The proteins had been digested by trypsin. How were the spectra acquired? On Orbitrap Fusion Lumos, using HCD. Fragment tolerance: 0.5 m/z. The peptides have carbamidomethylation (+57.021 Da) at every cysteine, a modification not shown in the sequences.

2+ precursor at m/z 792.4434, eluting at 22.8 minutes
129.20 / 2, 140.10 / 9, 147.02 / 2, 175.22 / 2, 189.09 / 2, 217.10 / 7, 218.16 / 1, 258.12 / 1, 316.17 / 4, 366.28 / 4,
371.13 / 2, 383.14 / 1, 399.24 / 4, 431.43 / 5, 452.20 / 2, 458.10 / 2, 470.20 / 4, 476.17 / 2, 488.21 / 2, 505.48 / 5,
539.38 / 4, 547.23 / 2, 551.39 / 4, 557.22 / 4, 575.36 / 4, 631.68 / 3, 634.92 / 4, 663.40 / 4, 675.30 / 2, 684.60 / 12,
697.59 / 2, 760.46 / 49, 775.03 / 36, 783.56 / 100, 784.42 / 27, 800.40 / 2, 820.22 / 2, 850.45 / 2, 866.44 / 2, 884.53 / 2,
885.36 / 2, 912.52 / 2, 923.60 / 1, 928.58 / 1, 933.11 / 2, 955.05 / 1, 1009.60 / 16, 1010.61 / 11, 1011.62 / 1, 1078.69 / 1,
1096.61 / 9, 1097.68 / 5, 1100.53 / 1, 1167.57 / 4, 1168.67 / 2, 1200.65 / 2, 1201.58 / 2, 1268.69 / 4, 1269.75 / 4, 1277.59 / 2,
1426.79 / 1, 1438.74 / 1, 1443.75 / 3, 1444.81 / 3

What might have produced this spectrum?
SEVTASPLVGPDRKK, high, 99%

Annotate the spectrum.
{"a2": 189.09, "b2": 217.10, "b3": 316.17, "b4-18": 399.24, "y3": 431.43, "b5-18": 470.20, "b5": 488.21, "y9(2+)": 505.48, "b6-18": 557.22, "b6": 575.36, "y12(2+)": 634.92, "y13(2+)": 684.60, "precursor-18(2+)": 783.56, "b9-18": 866.44, "b9": 884.53, "y9": 1009.60, "y9 isotope": 1010.61, "y10": 1096.61, "y10 isotope": 1097.68, "y11": 1167.57, "y11 isotope": 1168.67, "y12": 1268.69, "y12 isotope": 1269.75}

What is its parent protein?
Serine/threonine-protein kinase MARK1 (Mark1, Q8VHJ5), residues 470 to 484.

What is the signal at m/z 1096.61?
Ion: y10. m/z: 1096.61. Corresponds to the last 10 residues (SPLVGPDRKK), charge 1+.